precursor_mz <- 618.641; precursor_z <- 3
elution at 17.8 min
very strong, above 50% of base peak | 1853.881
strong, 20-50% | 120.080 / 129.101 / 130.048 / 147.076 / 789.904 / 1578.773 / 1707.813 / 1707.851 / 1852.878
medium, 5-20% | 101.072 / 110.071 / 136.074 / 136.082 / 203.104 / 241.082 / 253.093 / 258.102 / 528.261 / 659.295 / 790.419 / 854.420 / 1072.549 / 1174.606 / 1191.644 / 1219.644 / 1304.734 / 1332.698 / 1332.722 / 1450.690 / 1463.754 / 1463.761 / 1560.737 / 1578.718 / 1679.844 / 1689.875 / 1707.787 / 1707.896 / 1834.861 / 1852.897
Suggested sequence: KALTFMKDHFLMDEQ
Match probability: 0.90
Modifications: none
Chemical formula: C83H128N20O24S2
Monoisotopic mass: 1852.8852 Da
Explained intensity: 68%
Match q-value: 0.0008
Protein: Semaphorin-4A (SEMA4A, Q9H3S1)
Taxon: Homo sapiens
Neutral mass: 1852.901 Da
Residues the ladder does not order: K1-H9
Peak annotations:
mz,ion
147.08,y1
1072.55,b9
1219.64,b10
1332.72,b11
1463.75,b12
1578.77,b13
789.90,b13^2+
1707.81,b14
854.42,b14^2+
130.05,y1-NH3
258.10,y2-H2O
1707.79,y14-H2O
528.26,b9-NH3^2+
1560.74,b13-H2O
1689.88,b14-H2O
1191.64,a10
1304.73,a11
1679.84,a14
1853.88,precursor
253.09,internal DH
101.07,imm Q
110.07,imm H
120.08,imm F
790.42,b13^2+ 13C

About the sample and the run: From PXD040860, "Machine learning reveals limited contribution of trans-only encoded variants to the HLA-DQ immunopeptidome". The sample derives from Homo sapiens. Experimental condition: run type: fraction series; strain: IHW09061; material: HLA-homozygous B lymphoblastoid cells; medium: RPMI with 15% fetal bovine serum and sodium pyruvate; extract: HLA-DQ-bound peptides (SPVL3 antibody affinity eluate); fraction: RP-HPLC fraction 22. A protease was not used on the sample before the peptides were measured. MS/MS acquired on TripleTOF 5600.